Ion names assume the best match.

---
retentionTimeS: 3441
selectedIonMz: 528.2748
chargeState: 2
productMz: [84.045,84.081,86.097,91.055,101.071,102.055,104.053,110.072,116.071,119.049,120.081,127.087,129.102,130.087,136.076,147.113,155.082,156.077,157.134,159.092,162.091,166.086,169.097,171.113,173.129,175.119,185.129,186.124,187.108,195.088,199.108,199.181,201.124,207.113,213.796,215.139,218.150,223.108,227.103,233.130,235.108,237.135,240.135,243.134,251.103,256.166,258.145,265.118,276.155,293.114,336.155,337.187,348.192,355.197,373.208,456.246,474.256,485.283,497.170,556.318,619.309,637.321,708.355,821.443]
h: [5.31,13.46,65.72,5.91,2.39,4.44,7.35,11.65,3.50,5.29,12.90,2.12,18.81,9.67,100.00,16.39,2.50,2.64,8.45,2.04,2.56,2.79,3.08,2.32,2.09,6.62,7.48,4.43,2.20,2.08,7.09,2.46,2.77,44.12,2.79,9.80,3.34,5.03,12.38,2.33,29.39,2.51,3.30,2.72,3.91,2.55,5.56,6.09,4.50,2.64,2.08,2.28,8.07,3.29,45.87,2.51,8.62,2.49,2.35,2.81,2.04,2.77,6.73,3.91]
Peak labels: immonium E-H2O at 84.045, immonium K-NH3 at 84.081, immonium L/I at 86.097, immonium E at 102.055, y1-H2O at 129.102, y1-NH3 at 130.087, immonium Y at 136.076, y1 at 147.113, int AL-CO at 157.134, int TP-CO at 171.113, int AL at 185.129, int TP at 199.108, a2 at 207.113, int PE at 227.103, b2 at 235.108, int ALA at 256.166, y2-H2O at 258.145, int YT at 265.118, y2 at 276.155, int AYT at 336.155, b3 at 348.192, y3-H2O at 355.197, y3 at 373.208, y4-H2O at 456.246, y4 at 474.256, y5-H2O at 619.309, y5 at 637.321, y6 at 708.355, y7 at 821.443
Putative peptide: YALAYTPEK, 0.99
Modifications: none
Chemical formula: C50H74N10O15
Cleavages seen: 7 of 8
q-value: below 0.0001
Protein: Coenzyme A disulfide reductase (cdr, Q99VC0)
Location: 58-66
Species: Staphylococcus aureus
Precursor neutral mass: 1054.535 Da

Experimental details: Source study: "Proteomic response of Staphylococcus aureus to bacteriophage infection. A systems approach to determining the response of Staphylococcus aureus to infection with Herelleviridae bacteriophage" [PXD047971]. The sample under study is from Staphylococcus aureus. Digested with trypsin. Analysis was carried out on Q Exactive HF.